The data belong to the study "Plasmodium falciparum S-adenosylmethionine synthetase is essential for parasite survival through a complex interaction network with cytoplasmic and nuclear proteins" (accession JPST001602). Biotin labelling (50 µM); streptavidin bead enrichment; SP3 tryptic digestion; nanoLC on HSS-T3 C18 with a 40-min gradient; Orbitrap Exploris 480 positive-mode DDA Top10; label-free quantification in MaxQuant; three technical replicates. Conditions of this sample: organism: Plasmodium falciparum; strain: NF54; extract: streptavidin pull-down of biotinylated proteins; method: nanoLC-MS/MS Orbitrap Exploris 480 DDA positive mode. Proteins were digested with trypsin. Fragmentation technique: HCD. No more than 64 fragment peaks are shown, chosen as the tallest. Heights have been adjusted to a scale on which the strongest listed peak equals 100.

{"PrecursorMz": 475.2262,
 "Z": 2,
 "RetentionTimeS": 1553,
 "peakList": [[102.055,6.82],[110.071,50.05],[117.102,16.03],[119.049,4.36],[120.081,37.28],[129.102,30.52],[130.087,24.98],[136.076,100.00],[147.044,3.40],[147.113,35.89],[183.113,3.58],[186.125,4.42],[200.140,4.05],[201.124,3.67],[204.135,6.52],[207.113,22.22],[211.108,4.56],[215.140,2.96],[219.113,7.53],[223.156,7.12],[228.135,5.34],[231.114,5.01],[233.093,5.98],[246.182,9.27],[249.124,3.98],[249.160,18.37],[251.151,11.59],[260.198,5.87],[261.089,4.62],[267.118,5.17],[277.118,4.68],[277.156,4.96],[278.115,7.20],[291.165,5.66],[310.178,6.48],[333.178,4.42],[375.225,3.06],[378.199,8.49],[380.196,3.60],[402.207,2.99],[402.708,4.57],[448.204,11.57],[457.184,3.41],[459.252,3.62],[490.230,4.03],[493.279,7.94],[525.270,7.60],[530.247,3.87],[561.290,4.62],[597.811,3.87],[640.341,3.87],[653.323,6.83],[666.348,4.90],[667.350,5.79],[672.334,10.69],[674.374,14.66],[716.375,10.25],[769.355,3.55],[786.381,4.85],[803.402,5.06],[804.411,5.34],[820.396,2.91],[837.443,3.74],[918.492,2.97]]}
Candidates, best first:
1. YNFFSSGK: almost certain, 99%
Molecular formula: C45H60N10O13; Mass error: +3.9 ppm; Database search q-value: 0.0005
Fragment annotation: immonium F at 120.081, y(1)-H2O at 129.102, y(1)-NH3 at 130.087, immonium Y at 136.076, y(1) at 147.113, y(2)-H2O at 186.125, y(2) at 204.135, b(2)-NH3 at 261.089, b(2) at 278.115, y(3) at 291.165, y(4) at 378.199, y(5) at 525.270, y(6) at 672.334, y(7)-NH3 at 769.355, y(7) at 786.381